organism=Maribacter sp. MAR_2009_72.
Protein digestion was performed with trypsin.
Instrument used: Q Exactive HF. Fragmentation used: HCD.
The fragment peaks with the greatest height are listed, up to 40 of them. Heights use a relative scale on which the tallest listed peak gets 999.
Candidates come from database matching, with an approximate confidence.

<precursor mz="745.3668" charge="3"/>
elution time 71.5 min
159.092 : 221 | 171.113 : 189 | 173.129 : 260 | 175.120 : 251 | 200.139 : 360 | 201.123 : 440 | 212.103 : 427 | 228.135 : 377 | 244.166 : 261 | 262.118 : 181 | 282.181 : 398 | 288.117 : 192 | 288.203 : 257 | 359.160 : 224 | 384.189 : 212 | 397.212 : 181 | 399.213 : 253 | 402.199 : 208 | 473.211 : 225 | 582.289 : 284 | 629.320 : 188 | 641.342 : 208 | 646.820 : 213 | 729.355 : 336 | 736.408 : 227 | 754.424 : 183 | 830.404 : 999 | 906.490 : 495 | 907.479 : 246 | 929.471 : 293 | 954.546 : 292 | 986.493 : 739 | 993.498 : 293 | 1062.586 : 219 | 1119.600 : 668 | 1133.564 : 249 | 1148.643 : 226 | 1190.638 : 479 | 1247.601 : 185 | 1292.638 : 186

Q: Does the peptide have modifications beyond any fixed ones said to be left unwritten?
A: No, there is none to report.

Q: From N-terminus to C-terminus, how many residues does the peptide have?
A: Peptide length = 20 residues.

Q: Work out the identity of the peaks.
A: y(3) +SYK at 397.212 | y(5) +NA at 582.289 | y(6) +F at 729.355 | y(7) +T at 830.404 | y(8) +V at 929.471 | y(9) +G at 986.493 | y(10) +F at 1133.564 | y(11) +N at 1247.601 | b(2) +LS at 201.123 | b(4) +NS at 402.199 | b(6) +IN at 629.320 | b(4)-H2O at 384.189 | a(2) at 173.129 | internal-NPNF at 473.211

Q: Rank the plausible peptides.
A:
#1 LSNSINPNFNFGVTFNASYK | 99%

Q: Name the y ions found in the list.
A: y3, y5, y6, y7, y8, y9, y10 and y11.